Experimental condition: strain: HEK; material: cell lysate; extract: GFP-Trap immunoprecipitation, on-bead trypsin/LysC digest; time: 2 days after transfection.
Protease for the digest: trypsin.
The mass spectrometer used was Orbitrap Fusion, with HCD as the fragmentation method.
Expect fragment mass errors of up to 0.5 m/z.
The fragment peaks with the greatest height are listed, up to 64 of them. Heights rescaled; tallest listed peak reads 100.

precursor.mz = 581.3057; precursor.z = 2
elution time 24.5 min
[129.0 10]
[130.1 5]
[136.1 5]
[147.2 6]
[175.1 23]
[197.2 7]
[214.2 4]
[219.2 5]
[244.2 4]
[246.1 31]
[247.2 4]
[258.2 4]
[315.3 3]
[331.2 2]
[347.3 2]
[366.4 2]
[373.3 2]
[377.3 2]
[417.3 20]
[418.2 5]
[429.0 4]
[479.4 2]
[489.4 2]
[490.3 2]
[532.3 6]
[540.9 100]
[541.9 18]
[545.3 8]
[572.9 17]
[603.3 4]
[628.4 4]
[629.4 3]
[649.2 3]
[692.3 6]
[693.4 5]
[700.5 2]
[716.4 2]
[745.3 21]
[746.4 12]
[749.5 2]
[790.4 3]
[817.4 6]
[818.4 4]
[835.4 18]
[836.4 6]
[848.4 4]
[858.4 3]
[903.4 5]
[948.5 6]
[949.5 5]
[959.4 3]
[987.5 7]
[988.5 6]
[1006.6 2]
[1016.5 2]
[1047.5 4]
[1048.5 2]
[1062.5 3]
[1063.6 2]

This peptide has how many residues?
A total of 10 residues.

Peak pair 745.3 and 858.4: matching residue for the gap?
Measured gap 113.1 versus residue mass 113.1: a match to leucine or isoleucine (L/I).

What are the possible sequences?
1. GRMTLADIER, 99%

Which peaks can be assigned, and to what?
175.1  y1
197.2  b2-NH3
214.2  b2
417.3  y3
532.3  y4
603.3  y5
716.4  y6
745.3  b7
746.4  b7 M+1
817.4  y7
818.4  y7 M+1
858.4  b8
948.5  y8
987.5  b9

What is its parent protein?
Electrogenic aspartate/glutamate antiporter SLC25A13, mitochondrial (SLC25A13, Q9UJS0), residues 283 to 292.